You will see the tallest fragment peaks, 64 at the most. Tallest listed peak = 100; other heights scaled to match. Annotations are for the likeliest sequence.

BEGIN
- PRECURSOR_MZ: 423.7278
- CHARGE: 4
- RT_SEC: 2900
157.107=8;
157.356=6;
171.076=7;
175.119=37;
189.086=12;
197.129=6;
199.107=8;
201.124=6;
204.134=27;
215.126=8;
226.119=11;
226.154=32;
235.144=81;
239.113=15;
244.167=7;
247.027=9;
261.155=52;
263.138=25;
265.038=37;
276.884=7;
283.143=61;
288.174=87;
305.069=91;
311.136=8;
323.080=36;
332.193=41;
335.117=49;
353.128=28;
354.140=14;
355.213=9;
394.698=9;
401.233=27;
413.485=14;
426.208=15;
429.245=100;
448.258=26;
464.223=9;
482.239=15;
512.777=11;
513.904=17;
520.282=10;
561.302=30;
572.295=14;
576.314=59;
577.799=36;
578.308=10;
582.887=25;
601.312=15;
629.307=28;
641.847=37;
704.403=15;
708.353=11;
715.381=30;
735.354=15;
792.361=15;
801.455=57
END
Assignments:
204.134: y(2)
261.155: y(3)
332.193: y(4)
429.245: y(5)
215.126: y(5)++
576.314: y(6)
704.403: y(7)
801.455: y(8)
401.233: y(8)++
520.282: y(10)++
577.799: y(11)++
641.847: y(12)++
715.381: y(13)++
263.138: b(2)
235.144: a(2)
226.119: int(PAG)
226.154: int(PK)
239.113: int(TH)
283.143: int(YF-CO)
311.136: int(YF)
354.140: int(DTH)
Best candidate: VYFKDTHPKFPAGGK
How sure: 99%
Elemental formula: C81H118N20O20 | Explained intensity: 51% | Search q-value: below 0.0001 | Protein match: NADH-cytochrome b5 reductase 3 (Cyb5r3, Q9DCN2) | Measured neutral mass: 1690.882 Da | Order taken from the database: V1-Y2, T6-H7, G14-K15

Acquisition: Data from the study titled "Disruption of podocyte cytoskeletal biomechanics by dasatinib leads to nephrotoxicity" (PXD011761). The analysed material came from Mus musculus. Experimental condition: strain: conditionally immortalized mouse podocyte line; material: differentiated podocytes (cultured cells); treatment: dasatinib; dose: 2 µM; time: 1 h treatment; extract: phosphotyrosine immunoprecipitation, in-gel trypsin digest. Digestion of the proteins employed trypsin. Analysis was carried out on Q Exactive.